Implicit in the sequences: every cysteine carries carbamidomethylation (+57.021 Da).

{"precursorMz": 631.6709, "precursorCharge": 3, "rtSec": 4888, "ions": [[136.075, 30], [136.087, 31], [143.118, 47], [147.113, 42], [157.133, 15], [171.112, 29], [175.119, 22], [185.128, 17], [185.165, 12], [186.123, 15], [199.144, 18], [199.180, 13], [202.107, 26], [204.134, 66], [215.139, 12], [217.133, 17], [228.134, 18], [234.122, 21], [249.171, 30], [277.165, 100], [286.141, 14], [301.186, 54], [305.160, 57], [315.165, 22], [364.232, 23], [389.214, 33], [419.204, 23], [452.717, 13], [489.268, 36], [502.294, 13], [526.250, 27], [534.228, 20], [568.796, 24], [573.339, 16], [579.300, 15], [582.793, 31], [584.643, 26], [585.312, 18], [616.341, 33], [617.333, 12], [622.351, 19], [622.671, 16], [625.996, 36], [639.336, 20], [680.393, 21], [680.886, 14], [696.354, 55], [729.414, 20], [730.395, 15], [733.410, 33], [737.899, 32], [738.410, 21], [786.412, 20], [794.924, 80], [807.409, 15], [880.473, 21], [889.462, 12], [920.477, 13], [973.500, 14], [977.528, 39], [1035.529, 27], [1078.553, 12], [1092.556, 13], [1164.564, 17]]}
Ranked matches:
#1 NIHFVNPAGDLVNLNQK, very likely
Modified residues: none | Chemical formula: C84H133N25O25 | Share of listed intensity explained: 15% | Cleavages seen: 5 of 16 | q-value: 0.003 | From protein: Vomeronasal 2, receptor 76 (Vmn2r76, E9Q3F5) | Protein positions: 441-457 | Neutral mass: 1891.991 Da | Residues the ladder does not order: N1-I2, H3-V12, N15-Q16
Assigned peaks: 147.113 y_1, 228.134 b_2, 389.214 y_3, 502.294 y_4, 616.341 y_5, 625.996 p-17^3+, 639.336 b_12^2+, 696.354 b_13^2+

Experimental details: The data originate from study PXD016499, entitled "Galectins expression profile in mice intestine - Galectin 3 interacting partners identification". The sample originates from Mus musculus. Recorded for this sample: strain: C57BL/6; material: jejunum enterocytes. Proteolytic enzyme: trypsin. Fragmentation | HCD.